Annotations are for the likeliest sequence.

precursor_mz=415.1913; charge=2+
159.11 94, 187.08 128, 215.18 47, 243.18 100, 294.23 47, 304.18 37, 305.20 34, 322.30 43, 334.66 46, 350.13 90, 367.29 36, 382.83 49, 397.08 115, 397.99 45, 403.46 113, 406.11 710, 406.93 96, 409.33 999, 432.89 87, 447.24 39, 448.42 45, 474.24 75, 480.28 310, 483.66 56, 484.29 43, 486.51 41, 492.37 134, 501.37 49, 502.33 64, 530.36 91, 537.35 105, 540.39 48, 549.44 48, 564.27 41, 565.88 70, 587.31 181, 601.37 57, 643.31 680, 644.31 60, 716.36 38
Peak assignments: y2 +FK 294.23, y4 +GE 480.28, y5 +Y 643.31, b2 +DA 187.08, b3 +Y 350.13, a2 159.11, precursor-H2O^2 406.11, y5 M+1 644.31
Shortlist: {"DAYGEFK": "90%"}
Mass error: +3.2 ppm
Intensity explained: 41%
Bond coverage: 3 of 6
Measured neutral mass: 828.368 Da
Stretches of unproven order: D1-A2, G4-E5, F6-K7

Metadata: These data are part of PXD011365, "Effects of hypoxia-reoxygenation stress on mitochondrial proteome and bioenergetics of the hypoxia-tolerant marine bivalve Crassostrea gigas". Source organism: Magallana gigas. Protease for the digest: trypsin. Fragment m/z values are accurate only to about 0.5.